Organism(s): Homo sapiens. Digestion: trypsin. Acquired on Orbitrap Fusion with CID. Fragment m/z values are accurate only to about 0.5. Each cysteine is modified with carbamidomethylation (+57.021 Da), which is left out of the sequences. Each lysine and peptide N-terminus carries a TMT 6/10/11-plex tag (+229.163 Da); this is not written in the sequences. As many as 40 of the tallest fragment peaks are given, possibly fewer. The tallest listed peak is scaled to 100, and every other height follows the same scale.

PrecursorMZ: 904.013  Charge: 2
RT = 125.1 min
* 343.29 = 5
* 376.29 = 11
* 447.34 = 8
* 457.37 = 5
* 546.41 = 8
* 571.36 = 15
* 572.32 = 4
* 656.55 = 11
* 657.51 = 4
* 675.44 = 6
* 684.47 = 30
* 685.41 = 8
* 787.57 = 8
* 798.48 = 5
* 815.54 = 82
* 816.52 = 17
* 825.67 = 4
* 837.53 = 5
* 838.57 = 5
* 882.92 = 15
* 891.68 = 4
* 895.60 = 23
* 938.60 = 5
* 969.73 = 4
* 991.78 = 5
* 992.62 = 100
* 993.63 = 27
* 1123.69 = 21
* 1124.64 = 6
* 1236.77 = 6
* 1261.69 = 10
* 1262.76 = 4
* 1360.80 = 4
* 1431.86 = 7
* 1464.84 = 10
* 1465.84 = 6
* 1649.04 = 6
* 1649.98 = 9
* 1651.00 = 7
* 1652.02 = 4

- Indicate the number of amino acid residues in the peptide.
  Number of residues: 12.

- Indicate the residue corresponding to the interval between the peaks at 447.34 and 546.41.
  A difference of 99.07 is observed; it matches valine (V), residue mass 99.07.

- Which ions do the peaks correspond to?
  y1 (376.29), y2 (447.34), y3 (546.41), y4 (675.44), y5 (838.57), y6 (895.60), y7 (992.62), y8 (1123.69), y9 (1236.77), y11 (1464.84), b1 (343.29), b2 (457.37), b3 (571.36), b4 (684.47), b5 (815.54), b7 (969.73), b9 (1261.69), b10 (1360.80), b11 (1431.86), b5-NH3 (798.48), a4 (656.55), a5 (787.57), b3 M+1 (572.32), b4 M+1 (685.41), b5 M+1 (816.52), y7 M+1 (993.63), y8 M+1 (1124.64), b9 M+1 (1262.76), y11 M+1 (1465.84)

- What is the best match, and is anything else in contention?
  INNLMPGYEVAK
How sure: 99%
Lower-ranked matches: none found